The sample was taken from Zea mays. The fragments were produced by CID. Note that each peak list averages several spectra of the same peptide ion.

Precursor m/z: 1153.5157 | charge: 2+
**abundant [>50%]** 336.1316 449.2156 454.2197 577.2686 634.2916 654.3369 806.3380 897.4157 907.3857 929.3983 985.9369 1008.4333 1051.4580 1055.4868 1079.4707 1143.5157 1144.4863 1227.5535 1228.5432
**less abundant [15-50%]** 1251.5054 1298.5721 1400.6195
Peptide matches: {"GFMIQGGDTTAGDGTGGESIYGSK": "99%"}
Molecular formula: C96H148N26O38S
Theoretical neutral mass: 2305.0169 Da
Share of listed intensity explained: 86%
Bonds covered: 13 of 23
Fragment assignments:
336.1316,b3
449.2156,b4
454.2197,y4
577.2686,b5
634.2916,b6
654.3369,y6
806.3380,b8
897.4157,y9
907.3857,b9
929.3983,y20++
985.9369,y21++
1008.4333,b10
1051.4580,y22++
1055.4868,y11
1079.4707,b11
1144.4863,precursor-H2O++
1251.5054,b13
1298.5721,y14